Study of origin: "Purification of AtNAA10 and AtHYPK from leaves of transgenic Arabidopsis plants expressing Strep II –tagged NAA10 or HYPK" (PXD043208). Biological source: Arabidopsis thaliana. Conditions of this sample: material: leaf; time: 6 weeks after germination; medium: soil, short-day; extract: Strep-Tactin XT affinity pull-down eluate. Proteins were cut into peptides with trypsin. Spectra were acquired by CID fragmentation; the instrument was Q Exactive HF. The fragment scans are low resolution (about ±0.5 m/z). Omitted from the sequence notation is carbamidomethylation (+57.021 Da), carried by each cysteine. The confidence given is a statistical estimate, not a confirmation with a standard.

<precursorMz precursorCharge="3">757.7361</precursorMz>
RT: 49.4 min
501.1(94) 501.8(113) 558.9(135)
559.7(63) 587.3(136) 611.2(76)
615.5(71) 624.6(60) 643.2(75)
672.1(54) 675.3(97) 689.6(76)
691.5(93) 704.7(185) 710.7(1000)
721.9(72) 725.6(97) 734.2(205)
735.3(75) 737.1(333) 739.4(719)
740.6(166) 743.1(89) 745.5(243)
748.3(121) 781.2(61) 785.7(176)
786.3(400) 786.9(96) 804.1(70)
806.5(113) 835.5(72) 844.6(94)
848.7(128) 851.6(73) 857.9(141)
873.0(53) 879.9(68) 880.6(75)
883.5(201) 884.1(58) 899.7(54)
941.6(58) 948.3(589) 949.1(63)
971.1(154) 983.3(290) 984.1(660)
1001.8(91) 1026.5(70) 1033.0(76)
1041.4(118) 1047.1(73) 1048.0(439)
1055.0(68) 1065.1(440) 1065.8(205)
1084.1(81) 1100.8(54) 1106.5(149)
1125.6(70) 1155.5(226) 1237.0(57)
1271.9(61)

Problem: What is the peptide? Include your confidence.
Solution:
* AAYAEM(ox)LYILDPSKKTEAIK - very high

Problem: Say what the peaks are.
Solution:
689.6 → y6
1001.8 → y9
558.9 → y10(2+)
615.5 → y11(2+)
672.1 → y12(2+)
883.5 → y15(2+)
948.3 → y16(2+)
1065.1 → y18(2+)
710.7 → y18(3+)
1100.8 → y19(2+)
734.2 → y19(3+)
1155.5 → b10
971.1 → b17(2+)
748.3 → b7-H2O
675.3 → b12-H2O(2+)

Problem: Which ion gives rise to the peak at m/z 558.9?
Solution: The peak at m/z 558.9 is y10(2+): the last 10 residues (DPSKKTEAIK), charge 2+.

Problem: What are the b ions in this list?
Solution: b10 and b17.